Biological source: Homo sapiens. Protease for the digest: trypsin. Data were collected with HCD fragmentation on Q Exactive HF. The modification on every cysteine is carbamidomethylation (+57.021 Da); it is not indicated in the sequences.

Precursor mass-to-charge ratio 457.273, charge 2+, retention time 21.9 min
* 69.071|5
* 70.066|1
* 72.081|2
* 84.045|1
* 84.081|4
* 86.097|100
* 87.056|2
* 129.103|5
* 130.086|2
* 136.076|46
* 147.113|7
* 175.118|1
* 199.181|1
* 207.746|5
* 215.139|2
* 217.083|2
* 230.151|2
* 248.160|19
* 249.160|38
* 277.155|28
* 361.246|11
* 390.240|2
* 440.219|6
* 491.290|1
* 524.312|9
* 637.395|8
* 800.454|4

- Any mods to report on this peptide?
  No, nothing to report.

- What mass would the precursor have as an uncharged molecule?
  In daltons, 912.531, from (m/z − 1.00728) × 2.

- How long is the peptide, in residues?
  A total of 7 residues.

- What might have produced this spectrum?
  IYLYLTK
ID confidence: secure, 99%

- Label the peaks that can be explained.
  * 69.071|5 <none>
* 70.066|1 <none>
* 72.081|2 <none>
* 84.045|1 <none>
* 84.081|4 <immonium K-NH3>
* 86.097|100 <immonium L/I>
* 87.056|2 <none>
* 129.103|5 <y1-H2O>
* 130.086|2 <y1-NH3>
* 136.076|46 <immonium Y>
* 147.113|7 <y1>
* 175.118|1 <none>
* 199.181|1 <none>
* 207.746|5 <none>
* 215.139|2 <LT internal>
* 217.083|2 <none>
* 230.151|2 <y2-H2O>
* 248.160|19 <y2>
* 249.160|38 <a2>
* 277.155|28 <b2>
* 361.246|11 <y3>
* 390.240|2 <b3>
* 440.219|6 <YLY internal>
* 491.290|1 <LYLT internal>
* 524.312|9 <y4>
* 637.395|8 <y5>
* 800.454|4 <y6>

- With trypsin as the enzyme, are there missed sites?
  None were missed.

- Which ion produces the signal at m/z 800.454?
  The peak at m/z 800.454 is y6: the last 6 residues (YLYLTK), charge 1+.

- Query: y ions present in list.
  y1, y2, y3, y4, y5 and y6.